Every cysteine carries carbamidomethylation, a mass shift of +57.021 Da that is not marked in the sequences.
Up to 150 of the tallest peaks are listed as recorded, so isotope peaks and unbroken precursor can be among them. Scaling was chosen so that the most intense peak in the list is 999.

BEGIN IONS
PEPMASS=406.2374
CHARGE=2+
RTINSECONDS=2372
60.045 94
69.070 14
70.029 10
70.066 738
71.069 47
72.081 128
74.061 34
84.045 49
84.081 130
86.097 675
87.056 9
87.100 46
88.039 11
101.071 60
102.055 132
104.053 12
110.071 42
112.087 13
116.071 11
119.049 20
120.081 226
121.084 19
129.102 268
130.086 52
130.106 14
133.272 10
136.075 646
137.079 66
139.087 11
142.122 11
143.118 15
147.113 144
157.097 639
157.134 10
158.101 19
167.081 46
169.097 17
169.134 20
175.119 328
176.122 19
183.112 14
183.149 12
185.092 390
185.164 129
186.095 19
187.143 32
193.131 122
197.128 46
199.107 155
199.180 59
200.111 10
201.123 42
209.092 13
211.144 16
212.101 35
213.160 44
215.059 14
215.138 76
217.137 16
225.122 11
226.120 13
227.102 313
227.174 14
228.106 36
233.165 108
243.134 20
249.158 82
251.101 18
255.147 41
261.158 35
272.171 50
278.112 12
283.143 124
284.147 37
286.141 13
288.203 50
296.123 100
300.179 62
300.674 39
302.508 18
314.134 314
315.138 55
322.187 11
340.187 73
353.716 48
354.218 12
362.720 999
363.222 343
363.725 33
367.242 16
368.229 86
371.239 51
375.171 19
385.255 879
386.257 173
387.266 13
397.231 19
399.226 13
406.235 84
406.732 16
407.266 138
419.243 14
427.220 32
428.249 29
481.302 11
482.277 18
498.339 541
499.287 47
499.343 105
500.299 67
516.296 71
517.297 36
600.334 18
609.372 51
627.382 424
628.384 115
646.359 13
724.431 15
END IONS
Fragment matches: y1 175.119 | y2 288.203 | y3 385.255 | y4 498.339 | y5 627.382 | y6 724.431 | y6 2+ 362.720 | b2 185.092 | b3 314.134 | b4 427.220 | y3-H2O 367.242 | y3-NH3 368.229 | y5-H2O 609.372 | y6-H2O 2+ 353.716 | b2-H2O 167.081 | b3-H2O 296.123 | a1 60.045 | a2 157.097 | a3 286.141 | a4 399.226 | precursor-H2O 2+ 397.231 | precursor 2+ 406.235 | internal LP-CO 183.149 | internal PE-CO 199.107 | internal PE-H2O 209.092 | internal LP 211.144 | internal EL-CO 215.138 | internal EL-H2O 225.122 | internal PE 227.102 | internal EL 243.134 | internal PEL 340.187 | imm. P 70.066 | imm. E-H2O 84.045 | imm. L/I 86.097 | imm. E 102.055 | imm. R-NH3 112.087 | imm. P isotope 71.069 | imm. L/I isotope 87.100 | a2 isotope 158.101 | y1 isotope 176.122 | b2 isotope 186.095 | internal PE-CO isotope 200.111 | internal PE isotope 228.106 | b3 isotope 315.138 | y6-H2O 2+ isotope 354.218 | y6 2+ isotope 363.222 | y6 2+ 2nd isotope 363.725 | y3 isotope 386.257 | y4 isotope 499.343 | y5 isotope 628.384
Possible sequences:
#1 SPELPLR - 99%
Molecular formula: C36H62N10O11
Theoretical neutral mass: 810.4600 Da
Share of listed intensity explained: 69%
Stretches of unproven order: none

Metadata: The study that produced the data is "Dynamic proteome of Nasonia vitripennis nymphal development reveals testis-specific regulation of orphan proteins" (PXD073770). Origin (species): Nasonia vitripennis. Proteins were subjected to digestion with trypsin. Analysis was carried out on Q Exactive HF.